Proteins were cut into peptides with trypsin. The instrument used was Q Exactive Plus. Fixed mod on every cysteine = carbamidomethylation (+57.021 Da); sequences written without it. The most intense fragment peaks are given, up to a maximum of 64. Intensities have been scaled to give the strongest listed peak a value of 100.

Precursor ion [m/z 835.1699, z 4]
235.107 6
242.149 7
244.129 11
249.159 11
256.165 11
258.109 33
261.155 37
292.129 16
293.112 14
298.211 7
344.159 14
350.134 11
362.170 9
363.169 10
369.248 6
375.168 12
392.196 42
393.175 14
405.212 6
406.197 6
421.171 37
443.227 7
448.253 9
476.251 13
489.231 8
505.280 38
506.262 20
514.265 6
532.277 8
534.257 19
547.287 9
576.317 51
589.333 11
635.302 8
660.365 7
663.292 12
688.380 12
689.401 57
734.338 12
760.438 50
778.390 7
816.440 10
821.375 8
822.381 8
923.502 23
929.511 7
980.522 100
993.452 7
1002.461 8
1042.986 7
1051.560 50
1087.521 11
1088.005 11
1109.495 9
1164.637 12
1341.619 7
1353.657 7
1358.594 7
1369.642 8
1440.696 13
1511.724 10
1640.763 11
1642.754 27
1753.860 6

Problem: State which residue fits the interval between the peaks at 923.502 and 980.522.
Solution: Between the peaks lies a gap of 57.020, matching glycine (G), for which the residue mass is 57.021.

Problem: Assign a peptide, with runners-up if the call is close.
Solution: AGEYIEASYM[Oxidation]NLQRPYTVAIAGYALALMNK [secure, 99%]

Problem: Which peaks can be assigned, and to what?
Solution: [(235.11, "int YA"), (242.15, "int LQ"), (244.13, "y2-NH3"), (256.17, "int AIA"), (258.11, "b3"), (261.16, "y2"), (292.13, "int AGY"), (293.11, "int EY"), (298.21, "int LAL"), (344.16, "int PYT-H2O"), (350.13, "int GEY"), (362.17, "int PYT"), (369.25, "int ALAL"), (375.17, "y3-NH3"), (392.20, "y3"), (393.18, "a4"), (405.21, "int IAGY"), (406.20, "int EYI"), (421.17, "b4"), (505.28, "y4"), (506.26, "a5"), (532.28, "int PYTVA"), (534.26, "b5"), (576.32, "y5"), (635.30, "a6"), (663.29, "b6"), (689.40, "y6"), (734.34, "b7"), (760.44, "y7"), (821.38, "b8"), (822.38, "b8 13C"), (923.50, "y8"), (980.52, "y9"), (993.45, "b17-H2O(2+)"), (1002.46, "b17(2+)"), (1042.99, "b18-H2O(2+)"), (1051.56, "y10"), (1087.52, "b19(2+)"), (1164.64, "y11"), (1358.59, "b12"), (1642.75, "b14")]

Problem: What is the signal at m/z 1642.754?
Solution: That peak, m/z 1642.754, is b14: the first 14 residues (AGEYIEASYMNLQR), charge 1+.

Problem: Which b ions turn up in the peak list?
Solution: b3, b4, b5, b6, b7, b8, b12, b14, b17 and b19.

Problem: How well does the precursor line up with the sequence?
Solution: We calculate m/z 835.1703, so the error is -0.5 ppm.